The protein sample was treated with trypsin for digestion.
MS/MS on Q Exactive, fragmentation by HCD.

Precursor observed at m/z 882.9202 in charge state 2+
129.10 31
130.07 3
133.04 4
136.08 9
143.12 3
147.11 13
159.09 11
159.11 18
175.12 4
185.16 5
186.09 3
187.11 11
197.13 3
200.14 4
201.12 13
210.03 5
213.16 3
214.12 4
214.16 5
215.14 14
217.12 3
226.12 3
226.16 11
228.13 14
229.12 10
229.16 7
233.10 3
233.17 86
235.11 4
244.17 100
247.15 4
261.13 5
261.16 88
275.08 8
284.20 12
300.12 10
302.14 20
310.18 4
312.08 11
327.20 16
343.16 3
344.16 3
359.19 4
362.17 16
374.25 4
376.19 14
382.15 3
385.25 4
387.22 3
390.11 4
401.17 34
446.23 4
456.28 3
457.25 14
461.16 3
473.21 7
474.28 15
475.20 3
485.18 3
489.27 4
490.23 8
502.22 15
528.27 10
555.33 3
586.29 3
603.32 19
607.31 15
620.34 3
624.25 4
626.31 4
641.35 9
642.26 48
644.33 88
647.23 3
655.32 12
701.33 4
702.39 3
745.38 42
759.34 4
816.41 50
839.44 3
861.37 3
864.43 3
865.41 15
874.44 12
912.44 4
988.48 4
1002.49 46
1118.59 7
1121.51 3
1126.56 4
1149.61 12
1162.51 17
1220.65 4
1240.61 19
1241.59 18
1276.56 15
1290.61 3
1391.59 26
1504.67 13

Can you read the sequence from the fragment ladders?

Taking the precursor at m/z 882.9202 with its charge of 2+, we get a neutral mass of 1763.826 Da.

y ions: C-terminus first, starting mass water plus a proton (19.018):
y1 147.11: +128.09 = K
y2 244.17: +97.06 = P
y3 359.19: +115.02 = D
y4 446.23: +87.04 = S
y6 644.33: +198.10 = a mass that would fit P + T
y7 745.38: +101.05 = T
y8 816.41: +71.03 = A
y9 1002.49: +186.08 = W
y11 1276.56: +274.07 = a mass that would fit C(+57.02) + N
y12 1391.59: +115.03 = D
y13 1504.67: +113.08 = L/I
Last y ion to whole peptide (MH+): 260.16 = a mass that would fit F + L/I

b ladder, starting at 1.007 for a proton, read from the N-terminus:
b2 261.16: +260.15 = a mass that would fit F + L/I
b3 374.25: +113.09 = L/I
b4 489.27: +115.02 = D
b5 603.32: +114.05 = N
b ion 1121.51: +518.19 = a gap that this step does not resolve

From b 603.32, y 1002.49 and the neutral mass: 160.03 = C(+57.02)

These steps get as far as [260.15]LDNC[Carbamidomethyl]WAT[198.10]SDPK, leaving the gaps open. I and L are not distinguished.

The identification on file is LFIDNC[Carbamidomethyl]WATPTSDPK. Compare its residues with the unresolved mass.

260.15: LF, 260.152 by calculation
198.10: PT, 198.100 by calculation
Calculated mass 1763.819 Da; observed 1763.826 Da.

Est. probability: 0.99
Fragment assignments:
y1-H2O	129.10
immonium C(cam)	133.04
y1	147.11
immonium W	159.09
internal ID-CO	201.12
y2-H2O	226.16
internal ID	229.12
a2	233.17
y2	244.17
b2	261.16
internal NC[Carbamidomethyl]	275.08
internal SDP	300.12
internal IDN	343.16
y3	359.19
b3	374.25
internal FID	376.19
internal DNC[Carbamidomethyl]	390.11
internal PTSD	401.17
y4	446.23
internal NC[Carbamidomethyl]W	461.16
b4	489.27
internal FIDN	490.23
b5-NH3	586.29
b5	603.32
y6-H2O	626.31
y6	644.33
y7	745.38
y8	816.41
y9	1002.49
b9	1121.51
y11	1276.56
y12	1391.59
y13	1504.67